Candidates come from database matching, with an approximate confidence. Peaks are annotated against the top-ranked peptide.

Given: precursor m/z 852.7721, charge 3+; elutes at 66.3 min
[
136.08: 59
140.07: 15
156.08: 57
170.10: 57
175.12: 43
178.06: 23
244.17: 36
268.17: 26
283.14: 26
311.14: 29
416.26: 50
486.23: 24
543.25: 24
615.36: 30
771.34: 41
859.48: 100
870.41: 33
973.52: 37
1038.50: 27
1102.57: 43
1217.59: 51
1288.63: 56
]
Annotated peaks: 175.12 is y1 +R; 416.26 is y4 +GAL; 615.36 is y6 +AQ; 859.48 is y8 +PF; 973.52 is y9 +N; 1102.57 is y10 +E; 1217.59 is y11 +D; 1288.63 is y12 +A; 486.23 is b5; 543.25 is b6 +G; 771.34 is b8 +PM; 870.41 is b9 +V; 1038.50 is b11-H2O
Peptide: (cam)-VSNGAGPMVVSLVADENPFAQGALR, probability 0.60; alternatively something unlisted, probability 0.40
Measured neutral mass: 2555.294 Da

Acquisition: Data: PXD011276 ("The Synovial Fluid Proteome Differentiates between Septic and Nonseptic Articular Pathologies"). Sample origin: Equus caballus. Sample details: material: synovial fluid; health: osteochondrosis; extract: ProteoMiner low-abundance protein enrichment, on-bead tryptic digest. The protease here was trypsin. Instrument = Q Exactive.